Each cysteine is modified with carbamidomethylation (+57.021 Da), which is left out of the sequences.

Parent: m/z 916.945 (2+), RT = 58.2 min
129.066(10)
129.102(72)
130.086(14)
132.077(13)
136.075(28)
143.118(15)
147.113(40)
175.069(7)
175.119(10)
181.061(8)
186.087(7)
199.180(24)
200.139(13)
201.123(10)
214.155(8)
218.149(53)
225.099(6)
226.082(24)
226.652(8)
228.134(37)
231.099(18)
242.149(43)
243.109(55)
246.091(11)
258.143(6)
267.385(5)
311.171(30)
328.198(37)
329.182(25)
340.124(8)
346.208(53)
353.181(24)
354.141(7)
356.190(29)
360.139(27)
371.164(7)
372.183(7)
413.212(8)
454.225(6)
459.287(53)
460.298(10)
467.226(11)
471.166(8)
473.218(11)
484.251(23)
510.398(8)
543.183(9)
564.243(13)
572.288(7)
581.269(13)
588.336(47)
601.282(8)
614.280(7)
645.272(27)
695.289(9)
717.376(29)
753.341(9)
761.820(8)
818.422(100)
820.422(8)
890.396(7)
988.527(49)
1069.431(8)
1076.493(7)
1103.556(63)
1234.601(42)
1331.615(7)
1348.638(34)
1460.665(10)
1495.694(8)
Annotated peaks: 147.113 [y(1) +K] | 218.149 [y(2) +A] | 346.208 [y(3) +Q] | 459.287 [y(4) +L] | 588.336 [y(5) +E] | 717.376 [y(6) +E] | 818.422 [y(7) +T] | 988.527 [y(9) +AV] | 1103.556 [y(10) +D] | 1234.601 [y(11) +M] | 1348.638 [y(12) +N] | 129.066 [b(2) +AG] | 242.149 [b(3) +I] | 356.190 [b(4) +N] | 484.251 [b(5) +Q] | 129.102 [y(1)-H2O] | 130.086 [y(1)-NH3] | 200.139 [y(2)-H2O] | 201.123 [y(2)-NH3] | 328.198 [y(3)-H2O] | 329.182 [y(3)-NH3] | 1331.615 [y(12)-NH3] | 467.226 [b(5)-NH3] | 581.269 [b(6)-NH3] | 214.155 [a(3)] | 228.134 [internal-IN] | 231.099 [internal-TE] | 243.109 [internal-NQ] | 246.091 [internal-NM] | 360.139 [internal-TEE] | 413.212 [internal-GINQ]
Top hit: AGINQNMDAVTEELQAK at M+1 (prob. 90%)
PTMs: none
Molecular formula: C75H126N22O29S
Theoretical neutral mass: 1830.8782 Da
Cleavages seen: 14 of 16
Protein match: Microtubule-actin cross-linking factor 1, isoforms 1/2/3/4/5 (MACF1, Q9UPN3)
Species: Homo sapiens

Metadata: Origin (species): Homo sapiens. Proteomic study of a single rheumatoid arthritis patient with inadequate response to DMARDs, sampled before and after 4 months of IL6 receptor inhibition with tocilizumab. Five leukocyte populations (CD14, CD4, CD8, CD19, CD56) were isolated by positive enrichment and profiled, with three replicate runs per population and time point. The sample: clinical group: rheumatoid arthritis; material: CD19+ B cells; treatment: tocilizumab; time: 4 months; method: LC-MS/MS Q Exactive. Proteolysis: trypsin. Peptide fragmentation: HCD.